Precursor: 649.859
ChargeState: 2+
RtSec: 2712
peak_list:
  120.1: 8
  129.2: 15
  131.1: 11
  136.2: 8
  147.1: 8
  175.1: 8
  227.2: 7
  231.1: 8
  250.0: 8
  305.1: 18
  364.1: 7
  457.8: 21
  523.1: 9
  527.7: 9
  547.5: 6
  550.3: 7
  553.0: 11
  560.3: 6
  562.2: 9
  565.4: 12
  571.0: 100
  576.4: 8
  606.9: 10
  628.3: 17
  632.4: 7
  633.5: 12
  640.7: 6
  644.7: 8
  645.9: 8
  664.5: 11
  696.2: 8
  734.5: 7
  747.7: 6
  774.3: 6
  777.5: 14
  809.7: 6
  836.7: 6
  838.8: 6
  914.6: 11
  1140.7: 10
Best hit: SAPEHLVFITGK
Confidence in the match: high
Share of listed intensity explained: 55%
Peak labels:
* 147.1 = y(1)
* 305.1 = y(3)
* 565.4 = y(5)
* 664.5 = y(6)
* 777.5 = y(7)
* 914.6 = y(8)
* 457.8 = y(8)^2+
* 1140.7 = y(10)
* 571.0 = y(10)^2+
* 734.5 = b(7)
* 129.2 = y(1)-H2O
* 547.5 = y(5)-H2O
* 131.1 = a(2)
* 120.1 = imm F

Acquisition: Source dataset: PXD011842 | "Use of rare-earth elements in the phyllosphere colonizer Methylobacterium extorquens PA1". The sample was obtained from Methylorubrum extorquens PA1. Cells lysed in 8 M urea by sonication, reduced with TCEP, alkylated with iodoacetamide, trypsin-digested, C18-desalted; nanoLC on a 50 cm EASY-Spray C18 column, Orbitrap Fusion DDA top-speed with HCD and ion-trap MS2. The sample: strain: PA1; material: bacterial cells. The protease here was trypsin. The peptide ions were fragmented by HCD; the mass spectrometer was Orbitrap Fusion. Low-resolution MS/MS; allow 0.5 m/z on fragment masses.